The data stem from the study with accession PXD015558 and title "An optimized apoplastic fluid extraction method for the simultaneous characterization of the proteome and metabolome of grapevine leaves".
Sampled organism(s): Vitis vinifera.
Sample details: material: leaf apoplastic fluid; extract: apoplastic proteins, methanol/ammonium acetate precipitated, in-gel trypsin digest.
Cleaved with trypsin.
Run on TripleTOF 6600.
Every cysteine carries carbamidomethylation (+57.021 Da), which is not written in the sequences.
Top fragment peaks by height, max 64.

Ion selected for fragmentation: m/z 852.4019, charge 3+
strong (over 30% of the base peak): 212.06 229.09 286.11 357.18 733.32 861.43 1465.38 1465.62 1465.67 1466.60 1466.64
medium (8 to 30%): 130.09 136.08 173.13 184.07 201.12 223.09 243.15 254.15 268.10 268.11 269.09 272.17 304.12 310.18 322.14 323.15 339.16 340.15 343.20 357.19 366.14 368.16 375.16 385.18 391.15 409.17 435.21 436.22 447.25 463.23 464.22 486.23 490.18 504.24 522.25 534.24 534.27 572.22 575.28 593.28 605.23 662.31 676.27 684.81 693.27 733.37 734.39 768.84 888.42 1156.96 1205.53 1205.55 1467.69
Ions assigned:
m/z 310.18: y(2) +YK
m/z 447.25: y(3) +H
m/z 534.27: y(4) +S
m/z 662.31: y(5) +Q
m/z 733.37: y(6) +A
m/z 861.43: y(7) +Q
m/z 1205.53: y(10) +NDD
m/z 684.81: y(11)^2+ +Y
m/z 1465.62: y(12) +P
m/z 733.32: y(12)^2+
m/z 768.84: y(13)^2+ +A
m/z 229.09: b(2) +NN
m/z 286.11: b(3) +G
m/z 385.18: b(4) +V
m/z 130.09: y(1)-NH3
m/z 323.15: y(5)-NH3^2+
m/z 676.27: y(11)-NH3^2+
m/z 212.06: b(2)-NH3
m/z 268.10: b(3)-H2O
m/z 269.09: b(3)-NH3
m/z 368.16: b(4)-NH3
m/z 888.42: b(9)-H2O
m/z 357.19: a(4)
m/z 173.13: int(IS-CO)
m/z 201.12: int(IS)
m/z 254.15: int(ASI-H2O)
m/z 272.17: int(ASI)
m/z 322.14: int(SYA)
m/z 343.20: int(ASIA)
m/z 375.16: int(PYN)
m/z 409.17: int(SYAS)
m/z 605.23: int(PYNDD)
m/z 1466.60: y(12) iso1
m/z 1466.64: y(12) iso1
Sequence: NNGVISYASIAPYNDDQAQSHYK (confidence 0.99)
Modified residues: none; Elemental formula: C111H163N31O39; Calculated monoisotopic mass: 2554.1724 Da; Mass error: +4.5 ppm; Cleavages seen: 13 of 22